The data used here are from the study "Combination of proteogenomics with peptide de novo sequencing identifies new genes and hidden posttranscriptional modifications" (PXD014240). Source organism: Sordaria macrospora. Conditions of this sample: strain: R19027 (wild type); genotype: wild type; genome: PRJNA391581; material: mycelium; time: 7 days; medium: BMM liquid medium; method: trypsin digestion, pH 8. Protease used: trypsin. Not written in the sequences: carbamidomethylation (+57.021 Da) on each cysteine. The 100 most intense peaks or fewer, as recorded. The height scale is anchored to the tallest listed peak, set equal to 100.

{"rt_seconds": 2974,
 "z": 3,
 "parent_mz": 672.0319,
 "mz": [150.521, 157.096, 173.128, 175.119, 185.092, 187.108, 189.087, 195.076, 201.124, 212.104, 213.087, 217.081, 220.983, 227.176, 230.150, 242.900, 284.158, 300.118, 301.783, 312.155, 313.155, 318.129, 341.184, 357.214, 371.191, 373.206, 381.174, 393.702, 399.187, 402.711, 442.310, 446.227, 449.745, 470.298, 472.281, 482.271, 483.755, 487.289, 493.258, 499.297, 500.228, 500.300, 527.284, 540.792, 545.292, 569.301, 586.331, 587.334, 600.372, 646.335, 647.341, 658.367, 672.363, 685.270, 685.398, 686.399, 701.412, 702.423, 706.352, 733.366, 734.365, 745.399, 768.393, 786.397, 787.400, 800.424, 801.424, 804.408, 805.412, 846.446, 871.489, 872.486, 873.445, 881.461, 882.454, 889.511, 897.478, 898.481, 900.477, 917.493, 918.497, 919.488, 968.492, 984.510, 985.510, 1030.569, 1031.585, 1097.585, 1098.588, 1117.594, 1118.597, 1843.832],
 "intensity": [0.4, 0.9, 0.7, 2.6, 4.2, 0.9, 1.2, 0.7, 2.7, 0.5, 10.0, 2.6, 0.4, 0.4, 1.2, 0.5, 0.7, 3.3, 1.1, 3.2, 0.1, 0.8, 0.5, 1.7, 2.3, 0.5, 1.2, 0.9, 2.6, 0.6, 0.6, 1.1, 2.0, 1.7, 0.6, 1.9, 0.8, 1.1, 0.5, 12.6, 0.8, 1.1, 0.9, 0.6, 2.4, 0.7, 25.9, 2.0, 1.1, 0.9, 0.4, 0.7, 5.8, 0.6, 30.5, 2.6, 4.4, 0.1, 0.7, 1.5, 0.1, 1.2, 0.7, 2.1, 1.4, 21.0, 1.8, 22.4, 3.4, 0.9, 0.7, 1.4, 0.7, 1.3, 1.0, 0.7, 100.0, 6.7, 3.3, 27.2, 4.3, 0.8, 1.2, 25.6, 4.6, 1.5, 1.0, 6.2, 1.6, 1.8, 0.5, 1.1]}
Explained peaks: [(175.119, "y1 +R"), (499.297, "y4 +PNL"), (586.331, "y5 +S"), (685.398, "y6 +V"), (800.424, "y7 +D"), (897.478, "y8 +P"), (984.510, "y9 +S"), (1097.585, "y10 +L"), (217.081, "b2 +SE"), (318.129, "b3 +T"), (446.227, "b4 +K"), (545.292, "b5 +V"), (646.335, "b6 +T"), (733.366, "b7 +S"), (804.408, "b8 +A"), (402.711, "b8^2"), (917.493, "b9 +I"), (1030.569, "b10 +L"), (1117.594, "b11 +S"), (482.271, "y4-17"), (569.301, "y5-17"), (483.755, "y9-18^2"), (540.792, "y10-17^2"), (300.118, "b3-18"), (527.284, "b5-18"), (786.397, "b8-18"), (393.702, "b8-18^2"), (189.087, "a2"), (157.096, "internal-SP-28"), (173.128, "internal-VT-28"), (185.092, "internal-SP"), (187.108, "internal-VS"), (201.124, "internal-VT"), (212.104, "internal-PN"), (213.087, "internal-PD"), (227.176, "internal-IL"), (230.150, "internal-TK"), (284.158, "internal-VSP"), (312.155, "internal-PDV"), (373.206, "internal-TSAI"), (399.187, "internal-SPDV"), (313.155, "internal-PDV iso1"), (500.300, "y4 iso1"), (587.334, "y5 iso1"), (647.341, "b6 iso1"), (686.399, "y6 iso1"), (734.365, "b7 iso1"), (787.400, "b8-18 iso1"), (801.424, "y7 iso1"), (805.412, "b8 iso1"), (898.481, "y8 iso1"), (918.497, "b9 iso1"), (985.510, "y9 iso1"), (1098.588, "y10 iso1"), (1118.597, "b11 iso1")]
Shortlist:
1. SETKVTSAILSPDVSPNLR, probability 99%
Mods: none | Intensity explained: 89% | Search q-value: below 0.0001 | From protein: D-3-phosphoglycerate dehydrogenase (SMACR_03452, A0A8S8ZXM4) | Protein's organism: Sordaria macrospora | Observed mass: 2013.074 Da | Order taken from the database: S1-E2, P16-L18